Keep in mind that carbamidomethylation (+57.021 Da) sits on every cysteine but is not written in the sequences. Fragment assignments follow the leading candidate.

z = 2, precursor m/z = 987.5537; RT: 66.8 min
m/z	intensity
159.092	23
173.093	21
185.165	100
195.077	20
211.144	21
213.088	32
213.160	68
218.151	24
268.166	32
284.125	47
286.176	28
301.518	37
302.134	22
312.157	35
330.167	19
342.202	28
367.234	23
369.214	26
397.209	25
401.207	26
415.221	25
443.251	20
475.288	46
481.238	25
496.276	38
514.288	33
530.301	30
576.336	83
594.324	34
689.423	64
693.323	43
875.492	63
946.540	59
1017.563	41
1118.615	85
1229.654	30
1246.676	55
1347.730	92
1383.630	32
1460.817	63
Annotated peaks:
159.092	imm(W)
173.093	int(TA)
185.165	a2
213.160	b2
218.151	y2
268.166	int(TAL-H2O)
284.125	int(ETA-H2O)
286.176	int(TAL)
302.134	int(ETA)
312.157	int(VET-H2O)
330.167	int(VET)
342.202	b3
401.207	int(VETA)
415.221	int(ETAL)
443.251	b4
475.288	y5
496.276	b5-H2O
514.288	b5
576.336	y6
689.423	y7
875.492	y8
946.540	y9
1017.563	y10
1118.615	y11
1229.654	y12-NH3
1246.676	y12
1347.730	y13
1460.817	y14
Peptide matches:
* LVETALTQTAAWLTGSLAK (confidence 0.99)
Mods: none | Precursor error: +4.8 ppm | Share of listed intensity explained: 78% | Cleavages seen: 14 of 18 | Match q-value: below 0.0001 | Observed mass: 1973.093 Da | Residues whose order the peaks leave open: L1-V2, G15-L17, A18-K19

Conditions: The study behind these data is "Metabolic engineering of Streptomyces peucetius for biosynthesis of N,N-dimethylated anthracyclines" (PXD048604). Species: Streptomyces peucetius subsp. caesius. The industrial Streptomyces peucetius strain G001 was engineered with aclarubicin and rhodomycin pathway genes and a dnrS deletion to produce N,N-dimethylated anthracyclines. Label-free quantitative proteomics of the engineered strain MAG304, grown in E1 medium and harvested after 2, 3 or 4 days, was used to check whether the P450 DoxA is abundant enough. Cleavage enzyme: trypsin. Which instrument and fragmentation? Q Exactive HF and HCD.